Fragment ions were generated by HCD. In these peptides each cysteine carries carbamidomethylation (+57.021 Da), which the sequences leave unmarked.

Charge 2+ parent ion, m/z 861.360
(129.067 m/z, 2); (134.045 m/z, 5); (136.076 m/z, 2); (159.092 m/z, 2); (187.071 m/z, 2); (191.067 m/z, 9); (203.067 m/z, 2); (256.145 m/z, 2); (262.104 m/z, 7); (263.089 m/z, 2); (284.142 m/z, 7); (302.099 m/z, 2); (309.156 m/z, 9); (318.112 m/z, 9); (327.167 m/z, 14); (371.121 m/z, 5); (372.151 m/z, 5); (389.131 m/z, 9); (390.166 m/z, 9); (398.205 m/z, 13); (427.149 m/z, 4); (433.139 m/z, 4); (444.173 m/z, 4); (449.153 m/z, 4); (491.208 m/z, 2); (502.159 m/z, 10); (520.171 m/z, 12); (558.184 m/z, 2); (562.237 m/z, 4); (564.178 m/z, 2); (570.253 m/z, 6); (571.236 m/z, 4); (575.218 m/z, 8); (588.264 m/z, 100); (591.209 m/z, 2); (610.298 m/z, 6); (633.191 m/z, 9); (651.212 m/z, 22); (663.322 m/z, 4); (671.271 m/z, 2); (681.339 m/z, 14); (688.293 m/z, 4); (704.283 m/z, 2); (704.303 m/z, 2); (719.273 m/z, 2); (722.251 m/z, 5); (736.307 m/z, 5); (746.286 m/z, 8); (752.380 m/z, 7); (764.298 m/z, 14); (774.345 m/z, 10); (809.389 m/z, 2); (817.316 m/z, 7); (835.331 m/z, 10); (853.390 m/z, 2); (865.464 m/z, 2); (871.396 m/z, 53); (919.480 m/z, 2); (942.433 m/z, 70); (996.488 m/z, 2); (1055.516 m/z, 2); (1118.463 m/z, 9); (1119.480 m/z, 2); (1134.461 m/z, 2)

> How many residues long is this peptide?
16 residues.

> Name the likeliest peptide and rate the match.
SDGEMM[Oxidation]IAPWPTQAGD 0.90

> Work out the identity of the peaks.
y6 at 588.264; y9 at 942.433; y8 at 871.396; int PWPTQA at 681.339; int PTQ at 327.167; int PTQA at 398.205; b5 at 520.171; y7 at 774.345; b5-H2O at 502.159; b4 at 389.131; y2 at 191.067; int PTQ-H2O at 309.156; y4 at 390.166; int GEM at 318.112; y3 at 262.104; int PW at 284.142; y6-H2O at 570.253; int PWPTQ at 610.298; b4-H2O at 371.121; y1 at 134.045; y4-H2O at 372.151; int DGEM at 433.139; y6-NH3 at 571.236; int GE at 187.071; int DGE at 302.099; int PW-CO at 256.145; b10 at 1134.461; y10 at 1055.516; y5 at 491.208; int AG at 129.067; b2 at 203.067; immonium W at 159.092; y8-H2O at 853.390

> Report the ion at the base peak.
Peak m/z 588.264 -> y6: the last 6 residues (PTQAGD), charge 1+.

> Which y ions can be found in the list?
y1, y2, y3, y4, y5, y6, y7, y8, y9 and y10.